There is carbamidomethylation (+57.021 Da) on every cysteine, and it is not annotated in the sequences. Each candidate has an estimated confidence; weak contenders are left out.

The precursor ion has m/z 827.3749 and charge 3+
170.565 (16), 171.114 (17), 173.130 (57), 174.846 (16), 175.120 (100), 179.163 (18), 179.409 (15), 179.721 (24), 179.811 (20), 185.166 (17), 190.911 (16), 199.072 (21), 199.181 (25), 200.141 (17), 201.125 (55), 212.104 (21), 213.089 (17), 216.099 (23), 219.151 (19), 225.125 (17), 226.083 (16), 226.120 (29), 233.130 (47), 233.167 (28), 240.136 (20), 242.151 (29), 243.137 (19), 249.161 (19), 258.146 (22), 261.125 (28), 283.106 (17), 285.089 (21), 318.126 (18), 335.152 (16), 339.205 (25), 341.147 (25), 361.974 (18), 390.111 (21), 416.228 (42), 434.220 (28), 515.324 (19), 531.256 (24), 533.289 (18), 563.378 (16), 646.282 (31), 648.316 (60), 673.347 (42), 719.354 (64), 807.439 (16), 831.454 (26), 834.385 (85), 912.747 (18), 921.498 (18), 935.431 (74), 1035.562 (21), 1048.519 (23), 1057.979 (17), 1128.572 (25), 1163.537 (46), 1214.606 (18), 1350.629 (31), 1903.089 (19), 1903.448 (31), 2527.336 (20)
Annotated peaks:
175.12	y1
240.14	int. GTV-H2O
258.15	int. GTV
318.13	y2-NH3
335.15	y2
390.11	int. CDN
434.22	y3
533.29	y4
648.32	y5
719.35	y6
834.39	y7
935.43	y8
1048.52	y9
1163.54	y10
First choice: GQWGTVCDNLWDLTDAS(fo)VVCR, probability 90%
Molecular formula: C105H158N30O36S2 | Monoisotopic mass: 2479.0896 Da | Error: +5.3 ppm | Cleavages seen: 10 of 20 | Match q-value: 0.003 | Organism: Homo sapiens | Neutral mass: 2479.103 Da | Residues whose order the peaks leave open: G1-W11

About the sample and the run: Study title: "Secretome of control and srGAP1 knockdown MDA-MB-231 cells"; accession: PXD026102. The origin of the sample is Homo sapiens. The sample: strain: MDA-MB-231; material: conditioned medium (secretome); health: breast cancer; time: 48 h conditioning. Proteolysis: trypsin. The peptides were measured on Q Exactive HF.